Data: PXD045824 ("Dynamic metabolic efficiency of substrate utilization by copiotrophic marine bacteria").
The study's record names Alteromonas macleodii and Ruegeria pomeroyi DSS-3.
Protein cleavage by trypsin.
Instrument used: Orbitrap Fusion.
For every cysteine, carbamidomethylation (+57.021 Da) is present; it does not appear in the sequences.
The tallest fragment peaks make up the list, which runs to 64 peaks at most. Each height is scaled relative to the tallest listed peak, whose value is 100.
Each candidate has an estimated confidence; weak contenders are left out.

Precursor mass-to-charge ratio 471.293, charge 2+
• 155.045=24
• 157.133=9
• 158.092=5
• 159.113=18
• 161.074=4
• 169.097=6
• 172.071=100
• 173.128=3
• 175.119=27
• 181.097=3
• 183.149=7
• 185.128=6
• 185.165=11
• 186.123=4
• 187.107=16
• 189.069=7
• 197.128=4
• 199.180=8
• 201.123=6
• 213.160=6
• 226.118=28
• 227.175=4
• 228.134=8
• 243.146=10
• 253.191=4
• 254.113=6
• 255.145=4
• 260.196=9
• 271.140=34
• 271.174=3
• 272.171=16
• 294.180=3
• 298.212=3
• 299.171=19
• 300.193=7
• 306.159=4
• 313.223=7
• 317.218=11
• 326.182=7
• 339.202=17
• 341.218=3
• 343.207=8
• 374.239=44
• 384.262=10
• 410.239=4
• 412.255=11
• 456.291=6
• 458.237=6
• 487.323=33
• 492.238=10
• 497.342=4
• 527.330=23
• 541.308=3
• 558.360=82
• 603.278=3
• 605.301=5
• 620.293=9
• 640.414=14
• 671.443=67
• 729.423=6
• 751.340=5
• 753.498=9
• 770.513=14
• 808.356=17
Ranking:
  GNVLAIGGLK (99%)
Molecular formula: C42H76N12O12
Calculated mass: 940.5706 Da
Protein match: Lon protease (lon, Q5LQ83)
Location: 708-717
Neutral mass: 940.571 Da
Order not fixed by the main ion series: G1-N2, L9-K10
Matched peaks:
• 155.045=24 b2-NH3
• 157.133=9 int. LA-CO
• 158.092=5 none
• 159.113=18 none
• 161.074=4 none
• 169.097=6 none
• 172.071=100 b2
• 173.128=3 none
• 175.119=27 none
• 181.097=3 none
• 183.149=7 none
• 185.128=6 int. LA
• 185.165=11 int. VL-CO
• 186.123=4 none
• 187.107=16 none
• 189.069=7 none
• 197.128=4 none
• 199.180=8 none
• 201.123=6 none
• 213.160=6 int. VL
• 226.118=28 none
• 227.175=4 none
• 228.134=8 int. IGG
• 243.146=10 a3
• 253.191=4 none
• 254.113=6 b3-NH3
• 255.145=4 none
• 260.196=9 y2
• 271.140=34 b3
• 271.174=3 none
• 272.171=16 none
• 294.180=3 none
• 298.212=3 int. LAI
• 299.171=19 int. AIGG
• 300.193=7 y3-NH3
• 306.159=4 none
• 313.223=7 none
• 317.218=11 y3
• 326.182=7 none
• 339.202=17 none
• 341.218=3 int. IGGL
• 343.207=8 none
• 374.239=44 y4
• 384.262=10 none
• 410.239=4 none
• 412.255=11 none
• 456.291=6 none
• 458.237=6 none
• 487.323=33 y5
• 492.238=10 none
• 497.342=4 none
• 527.330=23 none
• 541.308=3 none
• 558.360=82 y6
• 603.278=3 none
• 605.301=5 none
• 620.293=9 none
• 640.414=14 none
• 671.443=67 y7
• 729.423=6 none
• 751.340=5 none
• 753.498=9 none
• 770.513=14 y8
• 808.356=17 none
Probable co-eluting peptide: MGMQWMR (2+), giving 175.119 = y1 | 189.069 = b2 | 306.159 = y2 | 492.238 = y3 | 620.293 = y4 | 751.340 = y5 | 808.356 = y6